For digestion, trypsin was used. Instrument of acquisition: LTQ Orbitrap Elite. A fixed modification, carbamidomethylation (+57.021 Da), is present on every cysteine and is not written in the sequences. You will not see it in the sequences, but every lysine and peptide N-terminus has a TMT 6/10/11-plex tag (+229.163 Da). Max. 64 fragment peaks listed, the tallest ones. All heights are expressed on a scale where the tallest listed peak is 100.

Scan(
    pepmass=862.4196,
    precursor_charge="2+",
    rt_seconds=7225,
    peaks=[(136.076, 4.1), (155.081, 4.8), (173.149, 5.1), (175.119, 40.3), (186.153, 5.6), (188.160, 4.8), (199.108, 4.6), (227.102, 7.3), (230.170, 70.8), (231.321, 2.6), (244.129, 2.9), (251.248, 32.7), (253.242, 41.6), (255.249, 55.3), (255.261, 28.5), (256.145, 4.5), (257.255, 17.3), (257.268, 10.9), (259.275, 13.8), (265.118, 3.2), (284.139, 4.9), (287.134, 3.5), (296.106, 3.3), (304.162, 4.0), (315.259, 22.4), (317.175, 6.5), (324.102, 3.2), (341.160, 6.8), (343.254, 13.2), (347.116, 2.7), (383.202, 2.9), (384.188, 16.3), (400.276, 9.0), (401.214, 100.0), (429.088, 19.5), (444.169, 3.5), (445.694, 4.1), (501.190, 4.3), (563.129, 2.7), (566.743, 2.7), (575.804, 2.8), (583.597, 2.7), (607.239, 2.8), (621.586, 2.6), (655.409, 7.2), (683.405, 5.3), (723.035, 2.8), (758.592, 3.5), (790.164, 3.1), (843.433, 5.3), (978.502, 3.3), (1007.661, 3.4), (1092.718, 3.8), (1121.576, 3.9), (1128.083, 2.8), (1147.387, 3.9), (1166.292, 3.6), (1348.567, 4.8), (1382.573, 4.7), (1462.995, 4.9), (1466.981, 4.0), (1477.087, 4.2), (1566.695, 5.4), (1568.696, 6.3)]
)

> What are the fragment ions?
136.08: immonium Y, 175.12: y(1), 230.17: tag ion, 287.13: y(2)-NH3, 304.16: y(2), 315.26: a(1), 341.16: int GPW, 343.25: b(1), 383.20: y(3)-H2O, 384.19: y(3)-NH3, 400.28: b(2), 401.21: y(3), 444.17: int PWC, 501.19: int GPWC, 655.41: a(4), 683.41: b(4), 843.43: b(5)

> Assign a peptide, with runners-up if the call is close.
IGPWCYTTDPER
How sure: very strong
Next best: n/a

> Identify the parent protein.
Macrophage stimulating 1 (A0A3Q2DW28), residues 182 to 193.

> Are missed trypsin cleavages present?
Missed cleavages: none.

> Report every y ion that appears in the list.
y1, y2 and y3.

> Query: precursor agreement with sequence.
The m/z calculates to 862.4192, so the error is +0.5 ppm.